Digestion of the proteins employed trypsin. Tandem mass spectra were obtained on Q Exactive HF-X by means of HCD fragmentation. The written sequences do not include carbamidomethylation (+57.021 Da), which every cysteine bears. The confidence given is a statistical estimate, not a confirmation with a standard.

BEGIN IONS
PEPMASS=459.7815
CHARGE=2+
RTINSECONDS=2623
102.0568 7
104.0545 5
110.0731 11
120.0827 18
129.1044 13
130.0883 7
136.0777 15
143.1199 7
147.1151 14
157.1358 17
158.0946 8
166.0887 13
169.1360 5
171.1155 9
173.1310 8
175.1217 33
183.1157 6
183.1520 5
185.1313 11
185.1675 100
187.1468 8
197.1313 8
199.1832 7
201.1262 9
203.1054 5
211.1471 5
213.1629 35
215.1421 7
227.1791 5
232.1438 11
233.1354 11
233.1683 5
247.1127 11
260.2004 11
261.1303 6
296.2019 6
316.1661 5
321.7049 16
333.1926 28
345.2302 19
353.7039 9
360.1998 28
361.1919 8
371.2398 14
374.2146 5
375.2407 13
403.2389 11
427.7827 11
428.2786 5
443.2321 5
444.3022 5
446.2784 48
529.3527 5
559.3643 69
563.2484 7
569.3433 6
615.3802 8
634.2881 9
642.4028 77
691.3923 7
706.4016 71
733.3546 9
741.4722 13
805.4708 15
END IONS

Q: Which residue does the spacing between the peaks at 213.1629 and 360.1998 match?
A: The match is methionine (M) with oxidation: gap 147.0369, residue mass 147.0354.

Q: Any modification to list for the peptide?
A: Yes, modified as follows: oxidation on M3.

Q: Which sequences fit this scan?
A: IVM(+15.99)LLTGR
Conf.: near certain, 99%
Other candidates: nothing close

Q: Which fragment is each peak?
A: 104.0545 [immonium M], 158.0946 [y1-NH3], 175.1217 [y1], 185.1675 [a2], 187.1468 [internal LT-CO], 197.1313 [internal LT-H2O], 199.1832 [internal LL-CO], 213.1629 [b2], 215.1421 [internal LT], 227.1791 [internal LL], 232.1438 [y2], 233.1354 [internal M(+15.99)L-CO], 247.1127 [internal VM(+15.99)], 261.1303 [internal M(+15.99)L], 296.2019 [b3-CH4SO], 316.1661 [y3-NH3], 321.7049 [y6-CH4SO++], 333.1926 [y3], 353.7039 [y6++], 360.1998 [b3], 371.2398 [y7-CH4SO++], 374.2146 [internal M(+15.99)LL], 403.2389 [y7++], 427.7827 [p-CH4SO++], 446.2784 [y4], 559.3643 [y5], 642.4028 [y6-CH4SO], 706.4016 [y6], 741.4722 [y7-CH4SO], 805.4708 [y7]

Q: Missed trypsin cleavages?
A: No missed sites.

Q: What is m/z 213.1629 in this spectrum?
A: What appears at m/z 213.1629 is b2, namely the first 2 residues (IV), charge 1+.

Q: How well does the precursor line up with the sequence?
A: We calculate m/z 459.7757, so the error is +12.6 ppm.

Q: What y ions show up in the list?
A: y1, y2, y3, y4, y5, y6 and y7.